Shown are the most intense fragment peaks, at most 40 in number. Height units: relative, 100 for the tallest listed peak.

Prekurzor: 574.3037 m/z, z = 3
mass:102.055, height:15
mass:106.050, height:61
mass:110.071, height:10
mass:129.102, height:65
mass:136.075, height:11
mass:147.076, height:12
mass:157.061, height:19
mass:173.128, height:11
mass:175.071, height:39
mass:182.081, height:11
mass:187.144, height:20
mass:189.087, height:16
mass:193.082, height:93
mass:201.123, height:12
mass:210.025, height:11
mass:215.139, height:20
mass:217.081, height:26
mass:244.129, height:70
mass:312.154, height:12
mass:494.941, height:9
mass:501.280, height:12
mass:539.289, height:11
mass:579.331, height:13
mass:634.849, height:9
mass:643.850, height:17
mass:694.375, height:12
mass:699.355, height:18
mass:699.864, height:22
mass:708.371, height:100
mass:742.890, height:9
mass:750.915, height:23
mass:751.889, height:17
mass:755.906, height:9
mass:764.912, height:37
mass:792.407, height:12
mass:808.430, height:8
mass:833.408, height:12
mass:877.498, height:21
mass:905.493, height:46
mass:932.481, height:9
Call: DTLKKLNKTDEEISS (high, 90%)
Modifications: none
Elemental formula: C72H125N19O29
Matched intensity: 56%
Backbone bonds with an ion: 6 of 14
Taxon: Homo sapiens
Order not fixed by the main ion series: D1-T2, L3-D10
Annotated peaks:
mass:102.055, height:15, id:imm(E)
mass:106.050, height:61, id:y1
mass:110.071, height:10, id:n/a
mass:129.102, height:65, id:n/a
mass:136.075, height:11, id:n/a
mass:147.076, height:12, id:n/a
mass:157.061, height:19, id:n/a
mass:173.128, height:11, id:internal IS-CO
mass:175.071, height:39, id:y2-H2O
mass:182.081, height:11, id:n/a
mass:187.144, height:20, id:internal TL-CO
mass:189.087, height:16, id:a2
mass:193.082, height:93, id:y2
mass:201.123, height:12, id:internal IS
mass:210.025, height:11, id:n/a
mass:215.139, height:20, id:internal TL
mass:217.081, height:26, id:b2
mass:244.129, height:70, id:n/a
mass:312.154, height:12, id:b3-H2O
mass:494.941, height:9, id:n/a
mass:501.280, height:12, id:n/a
mass:539.289, height:11, id:n/a
mass:579.331, height:13, id:b10++
mass:634.849, height:9, id:b11-H2O++
mass:643.850, height:17, id:b11++
mass:694.375, height:12, id:n/a
mass:699.355, height:18, id:n/a
mass:699.864, height:22, id:b12-NH3++
mass:708.371, height:100, id:b12++
mass:742.890, height:9, id:n/a
mass:750.915, height:23, id:n/a
mass:751.889, height:17, id:n/a
mass:755.906, height:9, id:b13-H2O++
mass:764.912, height:37, id:b13++
mass:792.407, height:12, id:n/a
mass:808.430, height:8, id:b14++
mass:833.408, height:12, id:n/a
mass:877.498, height:21, id:n/a
mass:905.493, height:46, id:n/a
mass:932.481, height:9, id:n/a

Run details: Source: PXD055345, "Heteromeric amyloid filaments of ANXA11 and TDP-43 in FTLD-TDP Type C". Sample from Homo sapiens. The proteins had been digested by chymotrypsin. For these measurements the instrument was Q Exactive Plus and fragmentation was done by HCD.